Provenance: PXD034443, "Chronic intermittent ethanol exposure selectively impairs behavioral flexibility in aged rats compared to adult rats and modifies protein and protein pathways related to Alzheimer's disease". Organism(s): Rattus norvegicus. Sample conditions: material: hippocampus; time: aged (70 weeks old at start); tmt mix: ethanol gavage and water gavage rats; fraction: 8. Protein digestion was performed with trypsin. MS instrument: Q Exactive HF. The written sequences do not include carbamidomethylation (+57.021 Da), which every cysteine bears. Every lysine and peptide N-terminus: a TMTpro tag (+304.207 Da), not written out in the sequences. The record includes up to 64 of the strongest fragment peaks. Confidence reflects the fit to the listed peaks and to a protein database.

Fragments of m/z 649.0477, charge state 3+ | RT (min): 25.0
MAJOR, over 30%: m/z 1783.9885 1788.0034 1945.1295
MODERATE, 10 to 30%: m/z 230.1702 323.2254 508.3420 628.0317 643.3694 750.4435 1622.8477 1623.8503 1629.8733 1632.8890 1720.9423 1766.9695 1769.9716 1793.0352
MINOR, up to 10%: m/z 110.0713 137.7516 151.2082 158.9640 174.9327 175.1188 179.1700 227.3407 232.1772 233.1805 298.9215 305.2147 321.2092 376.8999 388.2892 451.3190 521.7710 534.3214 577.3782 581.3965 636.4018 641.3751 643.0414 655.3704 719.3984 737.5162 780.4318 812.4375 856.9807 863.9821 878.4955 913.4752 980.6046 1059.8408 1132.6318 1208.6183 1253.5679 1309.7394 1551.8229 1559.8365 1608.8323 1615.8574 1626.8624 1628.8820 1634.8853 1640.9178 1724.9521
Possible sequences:
1. KGEGSQNQGK	90%
Modifications: only the fixed ones; Molecular formula: C64[13C]21H144N18[15N]6O26; Precursor error: +0.1 ppm; Backbone bonds with an ion: 7 of 9; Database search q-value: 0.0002; Protein match: Ribosome-binding protein 1 (Rrbp1, F1M853); Residues: 561-570; Order not fixed by the main ion series: G2-G4
Fragment ions: tag ion at 305.21, y1 at 451.32, y2 at 508.34, b5^2 at 534.32, y3 at 636.40, parent-H2O^3 at 643.04, parent-NH3^3 at 643.37, b7^2 at 655.37, b8^2 at 719.40, b1 at 737.52, y4 at 750.44, y5 at 878.50, b4 at 980.60, y9 at 1208.62, b7 at 1309.74, parent at 1945.13